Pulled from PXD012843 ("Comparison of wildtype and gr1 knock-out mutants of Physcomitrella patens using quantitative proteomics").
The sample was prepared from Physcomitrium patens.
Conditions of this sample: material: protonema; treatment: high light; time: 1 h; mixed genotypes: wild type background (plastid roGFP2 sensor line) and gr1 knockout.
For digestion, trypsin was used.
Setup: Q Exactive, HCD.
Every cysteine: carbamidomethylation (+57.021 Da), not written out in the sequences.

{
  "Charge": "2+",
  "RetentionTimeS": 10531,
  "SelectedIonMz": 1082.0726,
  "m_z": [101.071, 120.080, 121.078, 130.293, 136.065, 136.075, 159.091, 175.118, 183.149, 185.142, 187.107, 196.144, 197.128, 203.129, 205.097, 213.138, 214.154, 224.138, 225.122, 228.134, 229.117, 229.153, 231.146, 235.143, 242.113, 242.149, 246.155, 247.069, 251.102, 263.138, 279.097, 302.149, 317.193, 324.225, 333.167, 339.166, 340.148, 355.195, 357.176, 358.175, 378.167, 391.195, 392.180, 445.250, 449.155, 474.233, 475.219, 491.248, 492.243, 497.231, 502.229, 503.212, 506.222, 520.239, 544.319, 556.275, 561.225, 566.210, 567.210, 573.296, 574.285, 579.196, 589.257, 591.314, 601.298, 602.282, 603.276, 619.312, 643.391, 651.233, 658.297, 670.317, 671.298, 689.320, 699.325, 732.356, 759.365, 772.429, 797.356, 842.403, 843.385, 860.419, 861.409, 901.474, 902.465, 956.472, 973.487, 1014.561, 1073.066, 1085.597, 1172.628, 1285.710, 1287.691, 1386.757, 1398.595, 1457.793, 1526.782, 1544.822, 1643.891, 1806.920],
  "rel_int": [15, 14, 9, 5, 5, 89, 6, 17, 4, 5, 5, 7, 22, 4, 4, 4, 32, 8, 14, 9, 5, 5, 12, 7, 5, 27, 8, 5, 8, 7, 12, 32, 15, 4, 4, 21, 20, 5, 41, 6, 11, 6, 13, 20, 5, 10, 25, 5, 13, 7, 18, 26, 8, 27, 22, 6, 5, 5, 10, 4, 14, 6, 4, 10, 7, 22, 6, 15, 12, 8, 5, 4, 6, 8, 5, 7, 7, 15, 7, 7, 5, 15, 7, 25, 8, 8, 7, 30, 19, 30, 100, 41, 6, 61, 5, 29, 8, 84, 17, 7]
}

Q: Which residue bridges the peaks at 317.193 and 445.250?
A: The distance between the peaks is 128.057, which fits the residue mass of glutamine (Q), 128.059.

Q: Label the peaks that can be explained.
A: 175.12 (y1 +R) | 246.16 (y2 +A) | 317.19 (y3 +A) | 445.25 (y4 +Q) | 544.32 (y5 +V) | 643.39 (y6 +V) | 772.43 (y7 +E) | 901.47 (y8 +E) | 1014.56 (y9 +L) | 1085.60 (y10 +A) | 1172.63 (y11 +S) | 1285.71 (y12 +I) | 1386.76 (y13 +T) | 1457.79 (y14 +A) | 1544.82 (y15 +S) | 1643.89 (y16 +V) | 242.15 (b2 +QL) | 357.18 (b3 +D) | 520.24 (b4 +Y) | 619.31 (b5 +V) | 224.14 (b2-18) | 225.12 (b2-17) | 339.17 (b3-18) | 340.15 (b3-17) | 502.23 (b4-18) | 503.21 (b4-17) | 601.30 (b5-18) | 602.28 (b5-17) | 689.32 (b6-17) | 759.37 (b7-18) | 860.42 (b8-18) | 973.49 (b9-18) | 101.07 (a1) | 214.15 (a2) | 492.24 (a4) | 591.31 (a5) | 1073.07 (p-18^2+) | 187.11 (internal VS) | 228.13 (internal VQ) | 229.12 (internal LD) | 235.14 (internal YV-28) | 251.10 (internal DY-28) | 263.14 (internal YV) | 279.10 (internal DY) | 378.17 (internal DYV) | 392.18 (internal LDY) | 491.25 (internal LDYV) | 136.08 (imm. Y)

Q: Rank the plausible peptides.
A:
  QLDYVSATISALEEVVQAAR (firm)

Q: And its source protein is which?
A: (S)-2-hydroxy-acid oxidase (LOC112296042, A9SRU3), residues 261 to 280.

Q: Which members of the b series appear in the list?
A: b2, b3, b4 and b5.